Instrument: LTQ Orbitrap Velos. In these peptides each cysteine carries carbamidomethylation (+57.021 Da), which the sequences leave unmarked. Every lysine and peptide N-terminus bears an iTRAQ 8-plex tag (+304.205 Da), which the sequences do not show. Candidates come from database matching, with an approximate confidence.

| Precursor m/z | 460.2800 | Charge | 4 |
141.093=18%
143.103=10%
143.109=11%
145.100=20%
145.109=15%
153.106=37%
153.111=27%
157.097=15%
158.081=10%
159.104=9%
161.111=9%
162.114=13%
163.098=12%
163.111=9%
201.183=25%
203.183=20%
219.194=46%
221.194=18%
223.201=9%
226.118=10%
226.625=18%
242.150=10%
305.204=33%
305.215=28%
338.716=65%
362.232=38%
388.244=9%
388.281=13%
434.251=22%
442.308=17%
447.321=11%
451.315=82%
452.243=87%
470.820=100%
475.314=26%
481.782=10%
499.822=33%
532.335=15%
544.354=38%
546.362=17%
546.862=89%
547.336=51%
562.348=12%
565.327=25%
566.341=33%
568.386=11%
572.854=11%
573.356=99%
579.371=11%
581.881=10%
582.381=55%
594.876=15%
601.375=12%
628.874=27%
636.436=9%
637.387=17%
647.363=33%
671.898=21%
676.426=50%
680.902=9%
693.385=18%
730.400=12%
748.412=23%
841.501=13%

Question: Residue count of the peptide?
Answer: Its length is 7 residues.

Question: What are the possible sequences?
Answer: M[Oxidation]IQFKDK
ID confidence: 0.99

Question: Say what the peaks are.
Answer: 305.215 tag ion, 451.315 y1, 452.243 b1, 499.822 y3^2+, 565.327 b2, 566.341 y2, 573.356 y4^2+, 628.874 y5-17^2+, 637.387 y5^2+, 693.385 b3

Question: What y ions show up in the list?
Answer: y1, y2, y3, y4 and y5.

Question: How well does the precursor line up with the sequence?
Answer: The theoretical value, m/z 460.2798, yields a relative error of +0.5 ppm.

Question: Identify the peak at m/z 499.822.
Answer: m/z 499.822 is labelled y3^2+, which refers to the last 3 residues (KDK), charge 2+.